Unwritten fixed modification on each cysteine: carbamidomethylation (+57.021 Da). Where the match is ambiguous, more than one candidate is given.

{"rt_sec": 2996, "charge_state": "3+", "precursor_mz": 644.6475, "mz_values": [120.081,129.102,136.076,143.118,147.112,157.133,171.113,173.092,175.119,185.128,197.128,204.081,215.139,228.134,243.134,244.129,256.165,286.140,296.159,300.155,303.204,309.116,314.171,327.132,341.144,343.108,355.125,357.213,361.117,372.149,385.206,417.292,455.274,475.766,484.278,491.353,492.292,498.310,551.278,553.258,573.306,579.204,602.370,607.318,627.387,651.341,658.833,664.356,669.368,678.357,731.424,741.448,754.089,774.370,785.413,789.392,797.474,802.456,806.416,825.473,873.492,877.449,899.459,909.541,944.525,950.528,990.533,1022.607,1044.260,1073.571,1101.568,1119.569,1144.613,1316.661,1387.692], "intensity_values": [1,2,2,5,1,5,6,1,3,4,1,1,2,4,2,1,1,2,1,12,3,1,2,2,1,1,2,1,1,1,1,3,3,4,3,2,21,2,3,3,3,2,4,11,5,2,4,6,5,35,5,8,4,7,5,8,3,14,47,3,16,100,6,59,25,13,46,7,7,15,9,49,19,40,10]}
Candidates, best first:
1) ALAECAGDAEAAAEWLRK (confidence 99%)
Mods: only the fixed ones; Formula: C82H130N24O28S; Measured neutral mass: 1930.921 Da
Matched peaks:
y1-H2O 129.102
y1 147.112
a2 157.133
b2 185.128
b3 256.165
internal LAE-H2O 296.159
internal LAE 314.171
internal AEC-H2O 343.108
y5-H2O^2+ 357.213
internal AEC 361.117
b4 385.206
y4 602.370
y12^2+ 658.833
y5 731.424
y14^2+ 774.370
y6 802.456
y7 873.492
y8 944.525
y9 1073.571
y10 1144.613
y12 1316.661
y13 1387.692

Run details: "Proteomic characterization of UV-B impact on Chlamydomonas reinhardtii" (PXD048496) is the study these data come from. Organism: Chlamydomonas reinhardtii. Sample conditions: material: cells, membrane-enriched pellet; treatment: control (UV-B blocked); time: 16 h; medium: High Salt Medium. Protein cleavage by trypsin. Acquisition instrument: Q Exactive HF.